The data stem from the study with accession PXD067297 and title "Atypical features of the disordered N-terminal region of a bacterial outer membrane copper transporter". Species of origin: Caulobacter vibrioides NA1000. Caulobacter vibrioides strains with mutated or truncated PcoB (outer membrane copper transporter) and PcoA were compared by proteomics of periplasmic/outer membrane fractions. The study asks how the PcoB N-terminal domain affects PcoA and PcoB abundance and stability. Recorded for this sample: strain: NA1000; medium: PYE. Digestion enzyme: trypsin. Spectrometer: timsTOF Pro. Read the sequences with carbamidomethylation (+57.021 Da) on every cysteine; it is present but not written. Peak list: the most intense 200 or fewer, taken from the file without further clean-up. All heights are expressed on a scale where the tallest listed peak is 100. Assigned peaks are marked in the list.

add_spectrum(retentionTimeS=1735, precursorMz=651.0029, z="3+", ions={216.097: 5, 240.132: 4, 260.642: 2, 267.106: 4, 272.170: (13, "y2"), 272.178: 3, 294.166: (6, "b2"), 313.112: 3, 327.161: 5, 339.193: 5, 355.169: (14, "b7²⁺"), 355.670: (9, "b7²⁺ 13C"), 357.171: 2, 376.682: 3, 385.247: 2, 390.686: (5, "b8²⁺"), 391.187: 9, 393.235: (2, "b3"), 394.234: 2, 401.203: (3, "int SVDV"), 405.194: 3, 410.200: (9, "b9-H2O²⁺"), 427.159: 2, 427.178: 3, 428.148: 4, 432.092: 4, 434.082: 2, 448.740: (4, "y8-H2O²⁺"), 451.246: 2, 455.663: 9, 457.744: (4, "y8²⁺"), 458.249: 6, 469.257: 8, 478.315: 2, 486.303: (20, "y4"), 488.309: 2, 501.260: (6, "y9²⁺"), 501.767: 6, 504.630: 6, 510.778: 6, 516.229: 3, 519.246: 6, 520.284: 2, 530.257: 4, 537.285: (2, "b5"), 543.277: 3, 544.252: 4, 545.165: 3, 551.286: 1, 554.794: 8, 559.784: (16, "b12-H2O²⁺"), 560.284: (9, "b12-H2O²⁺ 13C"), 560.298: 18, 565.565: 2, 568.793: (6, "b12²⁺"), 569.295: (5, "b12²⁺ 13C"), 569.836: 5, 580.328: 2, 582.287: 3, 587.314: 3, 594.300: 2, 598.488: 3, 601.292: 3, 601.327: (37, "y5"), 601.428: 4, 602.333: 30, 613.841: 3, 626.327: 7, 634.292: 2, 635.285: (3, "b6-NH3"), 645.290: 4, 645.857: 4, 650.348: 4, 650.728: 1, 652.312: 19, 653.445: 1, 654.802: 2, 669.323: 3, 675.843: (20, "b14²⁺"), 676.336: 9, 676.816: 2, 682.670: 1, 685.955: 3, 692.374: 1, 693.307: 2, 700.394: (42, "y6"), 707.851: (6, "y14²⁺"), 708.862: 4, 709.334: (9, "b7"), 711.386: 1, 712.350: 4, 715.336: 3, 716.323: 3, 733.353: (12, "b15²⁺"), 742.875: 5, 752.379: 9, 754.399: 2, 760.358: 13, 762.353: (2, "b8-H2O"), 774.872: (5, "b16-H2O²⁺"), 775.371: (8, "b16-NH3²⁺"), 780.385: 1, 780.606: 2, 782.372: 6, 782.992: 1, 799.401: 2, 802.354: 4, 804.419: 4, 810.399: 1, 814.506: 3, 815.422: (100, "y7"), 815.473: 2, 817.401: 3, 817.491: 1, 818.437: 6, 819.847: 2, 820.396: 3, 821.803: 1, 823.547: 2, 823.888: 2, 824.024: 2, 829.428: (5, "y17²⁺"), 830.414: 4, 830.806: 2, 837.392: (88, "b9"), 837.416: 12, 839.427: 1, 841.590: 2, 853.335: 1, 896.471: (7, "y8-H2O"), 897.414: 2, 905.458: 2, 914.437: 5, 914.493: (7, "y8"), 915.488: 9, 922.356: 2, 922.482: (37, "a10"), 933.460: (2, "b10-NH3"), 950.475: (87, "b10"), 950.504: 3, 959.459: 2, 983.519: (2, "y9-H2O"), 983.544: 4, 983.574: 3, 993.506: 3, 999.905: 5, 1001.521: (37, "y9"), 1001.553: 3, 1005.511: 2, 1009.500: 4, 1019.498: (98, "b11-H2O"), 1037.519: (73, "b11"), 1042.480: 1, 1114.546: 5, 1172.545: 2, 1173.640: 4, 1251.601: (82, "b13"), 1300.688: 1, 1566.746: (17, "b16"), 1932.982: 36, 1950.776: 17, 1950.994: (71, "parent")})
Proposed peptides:
* RHVGSN(+0.98)GAGLSVDVDTIPR [0.90]
Cleavages seen: 14 of 18
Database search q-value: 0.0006
From protein: TonB-dependent outer membrane receptor ChvT (chvT, A0A0H3CCA6)
Neutral mass: 1949.987 Da